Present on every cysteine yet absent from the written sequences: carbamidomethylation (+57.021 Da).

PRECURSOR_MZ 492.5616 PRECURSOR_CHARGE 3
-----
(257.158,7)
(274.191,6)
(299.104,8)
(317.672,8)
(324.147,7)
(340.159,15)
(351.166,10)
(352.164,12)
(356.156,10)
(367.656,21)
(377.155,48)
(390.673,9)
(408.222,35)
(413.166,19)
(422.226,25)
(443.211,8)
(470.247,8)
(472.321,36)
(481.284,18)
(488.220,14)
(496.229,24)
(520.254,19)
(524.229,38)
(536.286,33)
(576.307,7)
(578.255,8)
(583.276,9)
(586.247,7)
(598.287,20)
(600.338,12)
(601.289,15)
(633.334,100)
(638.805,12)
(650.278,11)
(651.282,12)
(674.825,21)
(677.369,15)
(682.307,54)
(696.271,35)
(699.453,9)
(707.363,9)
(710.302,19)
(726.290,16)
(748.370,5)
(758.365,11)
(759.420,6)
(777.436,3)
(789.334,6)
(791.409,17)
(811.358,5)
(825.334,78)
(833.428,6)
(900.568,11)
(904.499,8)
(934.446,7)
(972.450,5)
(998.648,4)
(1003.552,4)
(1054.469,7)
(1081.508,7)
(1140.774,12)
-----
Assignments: y_3 +NFK 408.22 | y_4 +Q 536.29 | y_5 +P 633.33 | y_6 +D 748.37 | y_7 +W 934.45 | y_8 +F 1081.51 | b_4-H2O 377.16 | b_5-H2O 524.23 | b_6-H2O 710.30 | b_7-H2O 825.33 | b_7-H2O^2+ 413.17 | int. PQN 340.16
Proposed sequence: EAGHFWDPQNFK
ID confidence: confident, 99%
PTMs: none | Share of listed intensity explained: 39% | Backbone bonds with an ion: 6 of 11 | Protein match: Rho guanine nucleotide exchange factor 17 (ARHGEF17, Q96PE2) | Protein's organism: Homo sapiens | Neutral mass: 1474.663 Da

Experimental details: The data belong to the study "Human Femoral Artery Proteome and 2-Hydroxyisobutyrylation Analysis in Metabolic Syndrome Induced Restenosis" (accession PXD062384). The sample material stems from Homo sapiens. Proteins were proteolysed with trypsin. The spectra were recorded on timsTOF Pro. Note that fragments of known charge are reported as if singly charged.